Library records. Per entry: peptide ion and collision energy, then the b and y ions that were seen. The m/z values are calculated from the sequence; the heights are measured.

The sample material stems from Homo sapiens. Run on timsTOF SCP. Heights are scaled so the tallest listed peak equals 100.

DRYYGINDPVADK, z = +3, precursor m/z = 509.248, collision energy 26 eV
328.145: 54 "b5^2"
333.177: 36 "y3"
432.245: 88 "y4"
435.199: 24 "b3"
499.222: 27 "b8^2"
529.298: 44 "y5"
598.262: 65 "b4"
644.325: 26 "y6"
655.283: 100 "b5"
758.368: 62 "y7"
768.367: 30 "b6"
882.410: 21 "b7"
997.437: 17 "b8"

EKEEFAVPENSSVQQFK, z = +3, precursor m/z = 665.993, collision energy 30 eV
258.145: 9 "b2"
294.181: 12 "y2"
367.671: 14 "b6^2"
387.187: 11 "b3"
412.219: 8 "y7^2"
417.206: 14 "b7^2"
422.240: 12 "y3"
465.732: 15 "b8^2"
469.241: 8 "y8^2"
516.230: 12 "b4"
530.253: 18 "b9^2"
533.762: 14 "y9^2"
550.298: 21 "y4"
582.288: 100 "y10^2"
587.275: 6 "b10^2"
630.791: 13 "b11^2"
631.822: 11 "y11^2"
649.367: 6 "y5"
663.298: 32 "b5"
723.841: 11 "b13^2"
734.336: 15 "b6"
736.399: 9 "y6"
805.396: 5 "y14^2"
823.431: 17 "y7"
833.404: 32 "b7"
851.900: 9 "b15^2"
925.434: 11 "b16^2"
937.474: 10 "y8"
1059.499: 8 "b9"
1066.516: 12 "y9"
1163.569: 4 "y10"
1173.542: 8 "b10"

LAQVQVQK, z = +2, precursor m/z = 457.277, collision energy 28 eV
313.187: 39 "b3"
374.240: 38 "y3"
412.255: 41 "b4"
502.298: 42 "y4"
540.314: 46 "b5"
601.367: 100 "y5"
639.382: 42 "b6"
729.425: 77 "y6"
800.462: 62 "y7"

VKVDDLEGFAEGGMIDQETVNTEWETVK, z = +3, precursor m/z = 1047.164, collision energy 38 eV
347.229: 84 "y3"
476.271: 62 "y4"
662.351: 61 "y5"
724.840: 65 "b14^2"
791.393: 48 "y6"
799.420: 48 "b7"
838.895: 100 "b16^2"
892.441: 28 "y7"
902.925: 49 "b17^2"
967.446: 39 "b18^2"
968.951: 58 "y17^2"
1003.509: 54 "b9"
1006.484: 39 "y8"
1067.504: 31 "b20^2"
1105.552: 34 "y9"
1206.600: 53 "y10"
1448.673: 88 "b14"

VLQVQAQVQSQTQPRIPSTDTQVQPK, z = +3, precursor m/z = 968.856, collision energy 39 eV
568.345: 66 "b5"
639.382: 88 "b6"
700.399: 70 "y6"
767.441: 76 "b7"
866.509: 55 "b8"
1133.593: 100 "y20^2"